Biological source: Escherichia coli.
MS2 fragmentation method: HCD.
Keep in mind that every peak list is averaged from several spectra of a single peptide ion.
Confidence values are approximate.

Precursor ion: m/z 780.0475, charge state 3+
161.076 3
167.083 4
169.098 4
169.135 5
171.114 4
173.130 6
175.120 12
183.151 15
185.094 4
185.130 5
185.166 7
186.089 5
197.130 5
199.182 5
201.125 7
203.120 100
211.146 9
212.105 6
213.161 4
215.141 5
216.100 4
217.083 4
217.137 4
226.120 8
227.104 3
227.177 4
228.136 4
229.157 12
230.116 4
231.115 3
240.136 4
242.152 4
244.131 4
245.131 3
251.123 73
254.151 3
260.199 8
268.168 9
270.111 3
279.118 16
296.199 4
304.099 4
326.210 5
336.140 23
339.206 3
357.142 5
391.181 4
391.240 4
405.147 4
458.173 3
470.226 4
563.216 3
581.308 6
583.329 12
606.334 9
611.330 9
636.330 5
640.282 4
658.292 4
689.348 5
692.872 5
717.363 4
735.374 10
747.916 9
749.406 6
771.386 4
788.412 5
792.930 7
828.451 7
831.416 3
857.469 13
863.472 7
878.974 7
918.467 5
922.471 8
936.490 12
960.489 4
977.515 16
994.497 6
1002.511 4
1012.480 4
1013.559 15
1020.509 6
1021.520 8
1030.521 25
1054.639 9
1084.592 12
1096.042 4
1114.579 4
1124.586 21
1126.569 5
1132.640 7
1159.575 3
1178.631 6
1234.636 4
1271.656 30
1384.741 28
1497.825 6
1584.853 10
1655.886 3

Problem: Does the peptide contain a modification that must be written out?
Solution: No.

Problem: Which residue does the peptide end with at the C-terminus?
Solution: Lysine, written K.

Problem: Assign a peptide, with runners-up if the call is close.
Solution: {"FMGMDTASILFFNKEGSAMLK": "99%"}

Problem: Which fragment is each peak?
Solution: internal SI-CO 173.130, internal IL-CO 199.182, internal SI 201.125, internal GSA 216.100, internal DT 217.083, internal ML-CO 217.137, internal IL 227.177, internal ML 245.131, a2 251.123, y2 260.199, b2 279.118, internal GMD 304.099, b3 336.140, y3 391.240, internal GMDT 405.147, y6 606.334, y11 2+ 636.330, y12 2+ 692.872, y7-H2O 717.363, y7 735.374, y14 2+ 792.930, y15 2+ 828.451, y8 863.472, y16 2+ 878.974, y17 2+ 936.490, y9-NH3 960.489, y9 977.515, y19-H2O 2+ 1021.520, y19 2+ 1030.521, y20 2+ 1096.042, y10 1124.586, y11 1271.656, y12 1384.741, y13 1497.825, y14 1584.853, y15 1655.886

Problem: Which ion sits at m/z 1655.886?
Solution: That's y15 at m/z 1655.886, in other words the last 15 residues (ASILFFNKEGSAMLK), charge 1+.

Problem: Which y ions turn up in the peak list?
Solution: y2, y3, y6, y7, y8, y9, y10, y11, y12, y13, y14, y15, y16, y17, y19 and y20.

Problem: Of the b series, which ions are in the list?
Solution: b2 and b3.